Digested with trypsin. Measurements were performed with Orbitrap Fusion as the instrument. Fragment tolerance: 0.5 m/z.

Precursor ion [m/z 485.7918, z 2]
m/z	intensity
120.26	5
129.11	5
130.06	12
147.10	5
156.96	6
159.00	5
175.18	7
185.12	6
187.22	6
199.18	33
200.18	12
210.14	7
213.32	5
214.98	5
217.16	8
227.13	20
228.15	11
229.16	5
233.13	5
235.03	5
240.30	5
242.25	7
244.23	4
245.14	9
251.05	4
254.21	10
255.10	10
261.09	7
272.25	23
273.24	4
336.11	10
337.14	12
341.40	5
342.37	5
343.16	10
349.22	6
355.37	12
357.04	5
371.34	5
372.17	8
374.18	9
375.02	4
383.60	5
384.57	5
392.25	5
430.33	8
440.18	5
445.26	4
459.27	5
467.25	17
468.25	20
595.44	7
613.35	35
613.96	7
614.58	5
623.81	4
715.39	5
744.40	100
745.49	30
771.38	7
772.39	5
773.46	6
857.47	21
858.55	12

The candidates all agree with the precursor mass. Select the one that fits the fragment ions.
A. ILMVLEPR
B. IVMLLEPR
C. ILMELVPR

Option C. b and y ions matched: 6 for A, 4 for B and 8 for C.

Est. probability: 99%
Marked peaks: 175.18 is y1; 199.18 is a2; 227.13 is b2; 254.21 is y2-H2O; 255.10 is y2-NH3; 272.25 is y2; 371.34 is y3; 459.27 is a4; 467.25 is y4-NH3; 613.35 is y5; 744.40 is y6; 745.49 is y6 13C; 857.47 is y7; 858.55 is y7 13C